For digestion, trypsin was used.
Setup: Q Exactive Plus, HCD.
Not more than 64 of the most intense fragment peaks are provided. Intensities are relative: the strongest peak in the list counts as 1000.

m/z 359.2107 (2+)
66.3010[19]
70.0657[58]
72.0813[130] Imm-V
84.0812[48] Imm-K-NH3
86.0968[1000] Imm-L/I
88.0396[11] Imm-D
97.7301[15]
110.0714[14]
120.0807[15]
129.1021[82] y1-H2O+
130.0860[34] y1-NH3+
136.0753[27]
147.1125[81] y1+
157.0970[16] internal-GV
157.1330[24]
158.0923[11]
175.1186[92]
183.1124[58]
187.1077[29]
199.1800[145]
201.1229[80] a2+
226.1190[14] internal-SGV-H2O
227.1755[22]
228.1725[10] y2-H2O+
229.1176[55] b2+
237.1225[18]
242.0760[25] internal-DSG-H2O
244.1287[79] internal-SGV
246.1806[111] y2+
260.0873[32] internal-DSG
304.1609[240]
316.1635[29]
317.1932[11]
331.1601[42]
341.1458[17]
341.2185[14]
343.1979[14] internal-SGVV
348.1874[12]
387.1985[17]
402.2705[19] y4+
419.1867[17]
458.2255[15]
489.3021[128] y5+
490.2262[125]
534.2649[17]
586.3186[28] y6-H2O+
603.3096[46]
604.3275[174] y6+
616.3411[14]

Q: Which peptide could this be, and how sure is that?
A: LDSGVVK (near certain, 98%)

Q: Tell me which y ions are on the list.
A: y1, y2, y4, y5 and y6.

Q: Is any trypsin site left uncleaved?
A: The peptide contains none.

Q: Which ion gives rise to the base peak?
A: You are looking at Imm-L/I at m/z 86.0968, which corresponds to the immonium ion of leucine or isoleucine.